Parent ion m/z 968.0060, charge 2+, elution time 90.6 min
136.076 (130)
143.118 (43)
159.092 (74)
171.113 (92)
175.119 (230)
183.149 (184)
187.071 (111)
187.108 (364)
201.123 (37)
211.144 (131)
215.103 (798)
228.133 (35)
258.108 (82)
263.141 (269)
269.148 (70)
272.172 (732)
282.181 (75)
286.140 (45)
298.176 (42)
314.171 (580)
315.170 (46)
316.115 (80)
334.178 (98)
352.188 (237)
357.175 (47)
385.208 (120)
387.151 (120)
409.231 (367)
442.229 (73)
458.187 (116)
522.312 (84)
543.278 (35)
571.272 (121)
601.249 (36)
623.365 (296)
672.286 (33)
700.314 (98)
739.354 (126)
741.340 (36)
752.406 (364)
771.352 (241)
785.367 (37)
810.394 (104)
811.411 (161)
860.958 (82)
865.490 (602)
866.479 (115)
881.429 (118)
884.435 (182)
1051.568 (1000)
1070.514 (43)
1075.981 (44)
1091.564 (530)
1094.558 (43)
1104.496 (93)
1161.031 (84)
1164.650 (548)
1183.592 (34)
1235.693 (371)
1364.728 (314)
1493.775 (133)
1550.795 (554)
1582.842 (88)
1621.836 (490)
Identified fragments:
m/z 175.119: y(1)
m/z 272.172: y(2)
m/z 409.231: y(3)
m/z 522.312: y(4)
m/z 623.365: y(5)
m/z 752.406: y(6)
m/z 865.490: y(7)
m/z 1051.568: y(8)
m/z 1164.650: y(9)
m/z 1235.693: y(10)
m/z 1364.728: y(11)
m/z 1493.775: y(12)
m/z 1550.795: y(13)
m/z 1621.836: y(14)
m/z 860.958: y(15)^2
m/z 215.103: b(2)
m/z 314.171: b(3)
m/z 385.208: b(4)
m/z 442.229: b(5)
m/z 571.272: b(6)
m/z 700.314: b(7)
m/z 771.352: b(8)
m/z 884.435: b(9)
m/z 1070.514: b(10)
m/z 1183.592: b(11)
m/z 187.108: a(2)
m/z 543.278: a(6)
m/z 143.118: VA-28 internal
m/z 171.113: VA internal
m/z 187.071: GE internal
m/z 228.133: VAG internal
m/z 258.108: AGE internal
m/z 316.115: GEE internal
m/z 357.175: VAGE internal
m/z 387.151: AGEE internal
m/z 159.092: immonium W
Proposed sequence: DVVAGEEALWLETLHPR, probability 99%
Modifications: none
Theoretical neutral mass: 1933.9898 Da
Precursor error: +4.0 ppm
Intensity explained: 75%
Protein: Polyketide synthase type I (MXAN_4298, Q1D4F0)
Position in protein: 844-860
Protein's organism: Myxococcus xanthus
Residues the ladder does not order: D1-V2
Probably co-isolated: GKGGSM(ox)HIFDIEHHFYGGYGIVGGQIPLAAGMAFASR, charge 4, m/z 966.98; its peaks: y(7) 739.354, y(8) 810.394, y(9) 881.429, y(11) 1091.564

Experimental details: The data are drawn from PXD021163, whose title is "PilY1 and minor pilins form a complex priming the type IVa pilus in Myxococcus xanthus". The specimen is from Myxococcus xanthus DK 1622. The sample: strain: DK1622 derivative. Proteolysis: trypsin. The experiment used Q Exactive as its mass spectrometer.